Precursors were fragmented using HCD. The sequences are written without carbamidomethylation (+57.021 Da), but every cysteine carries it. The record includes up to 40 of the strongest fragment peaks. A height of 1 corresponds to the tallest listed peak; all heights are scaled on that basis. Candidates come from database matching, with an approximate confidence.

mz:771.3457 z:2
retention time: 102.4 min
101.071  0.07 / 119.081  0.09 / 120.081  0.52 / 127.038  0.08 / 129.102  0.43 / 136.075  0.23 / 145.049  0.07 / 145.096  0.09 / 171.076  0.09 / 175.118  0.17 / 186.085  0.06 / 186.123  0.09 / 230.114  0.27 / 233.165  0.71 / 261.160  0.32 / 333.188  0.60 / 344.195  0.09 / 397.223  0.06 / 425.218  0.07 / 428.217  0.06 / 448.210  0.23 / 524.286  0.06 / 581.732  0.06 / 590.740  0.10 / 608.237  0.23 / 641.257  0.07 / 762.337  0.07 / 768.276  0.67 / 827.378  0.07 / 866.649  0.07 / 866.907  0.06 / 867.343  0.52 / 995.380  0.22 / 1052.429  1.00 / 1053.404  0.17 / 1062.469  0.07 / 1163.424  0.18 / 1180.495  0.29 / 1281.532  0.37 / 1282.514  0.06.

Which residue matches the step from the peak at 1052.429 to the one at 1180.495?
The difference is 128.066, which corresponds to glutamine (Q), residue mass 128.059.

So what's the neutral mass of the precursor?
Result 1540.677 Da; calc: (m/z − 1.00728) × 2.

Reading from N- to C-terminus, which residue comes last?
R, that is, arginine.

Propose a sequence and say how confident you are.
FLTQGQVCCN[Deamidated]GTR
Confidence: confident, 99%
Could also be: none

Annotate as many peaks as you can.
1052.43,y9
233.17,a2
768.28,y6
333.19,y3
867.34,y7
120.08,imm. F
1281.53,y11
261.16,b2
1180.50,y10
230.11,int TQ
448.21,y4
608.24,y5
175.12,y1
590.74,y10^2
344.20,b3-18
762.34,parent-18^2
101.07,imm. Q
641.26,y11^2
581.73,y10-18^2
186.09,int QG

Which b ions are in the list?
b2.

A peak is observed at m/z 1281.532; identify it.
That peak, m/z 1281.532, is y11: the last 11 residues (TQGQVCCNGTR), charge 1+.

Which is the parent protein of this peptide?
4-trimethylaminobutyraldehyde dehydrogenase (ALDH9A1, P49189), residues 281 to 293.